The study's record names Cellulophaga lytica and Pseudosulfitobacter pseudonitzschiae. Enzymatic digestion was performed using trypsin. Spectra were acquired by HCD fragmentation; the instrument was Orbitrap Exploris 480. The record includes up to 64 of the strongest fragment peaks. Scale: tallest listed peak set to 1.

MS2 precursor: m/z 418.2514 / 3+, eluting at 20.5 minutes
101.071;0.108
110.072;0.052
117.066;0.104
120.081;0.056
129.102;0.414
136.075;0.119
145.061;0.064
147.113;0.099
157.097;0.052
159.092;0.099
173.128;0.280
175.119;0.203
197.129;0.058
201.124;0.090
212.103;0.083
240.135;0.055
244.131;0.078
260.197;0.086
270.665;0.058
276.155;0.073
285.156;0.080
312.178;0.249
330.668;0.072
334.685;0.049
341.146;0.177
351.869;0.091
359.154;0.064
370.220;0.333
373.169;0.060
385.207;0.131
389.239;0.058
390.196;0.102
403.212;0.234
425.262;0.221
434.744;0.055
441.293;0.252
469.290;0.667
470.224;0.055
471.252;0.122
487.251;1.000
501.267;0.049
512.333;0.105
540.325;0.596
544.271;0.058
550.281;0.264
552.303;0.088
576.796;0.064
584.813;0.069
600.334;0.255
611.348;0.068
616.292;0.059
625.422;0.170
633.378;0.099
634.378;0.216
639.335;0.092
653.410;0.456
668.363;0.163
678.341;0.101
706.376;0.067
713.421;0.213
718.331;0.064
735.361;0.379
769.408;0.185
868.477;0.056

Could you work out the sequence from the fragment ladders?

The precursor is at m/z 418.2514, its charge is 3+, and its neutral mass is 1251.732 Da.

The y-ion series, read from the C-terminus, with a start of 19.018 (water plus a proton):
y1 147.113: +128.095 = K
y2 276.155: +129.042 = E
y3 390.196: +114.041 = N
y4 487.251: +97.055 = P
y5 600.334: +113.083 = L/I
y6 713.421: +113.087 = L/I
Last y ion to whole peptide (MH+): 539.32 = a stretch that the mass alone does not identify

Starting from a proton (1.007), the b series reads from the N-terminus:
b? 370.220: +369.213 = a stretch that the mass alone does not identify
b? 469.290: +99.070 = V
b? 540.325: +71.035 = A
b? 653.410: +113.085 = L/I

These steps get as far as <gap 369.213>VALLPNEK, leaving the gaps open. Each L may be isoleucine.

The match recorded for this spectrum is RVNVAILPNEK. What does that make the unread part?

369.213 = RVN (calculated 369.212)
Its calculated mass is 1251.730 Da, and the precursor gives 1251.732.

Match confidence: firm
What each peak is: 147.113 is y1+, 276.155 is y2+, 390.196 is y3+, 487.251 is y4+, 244.131 is y4++, 600.334 is y5+, 713.421 is y6+, 370.220 is b3+, 469.290 is b4+, 540.325 is b5+, 270.665 is b5++, 653.410 is b6+, 129.102 is y1-H2O+, 373.169 is y3-NH3+, 470.224 is y4-NH3+, 120.081 is b2-NH3++, 441.293 is a4+, 512.333 is a5+, 212.103 is int PN, 341.146 is int PNE
Another precursor seems to contribute: VGQFPMR (2+), giving 157.097 is b2+, 175.119 is y1+, 285.156 is b3+, 403.212 is y3+, 550.281 is y4+, 678.341 is y5+, 735.361 is y6+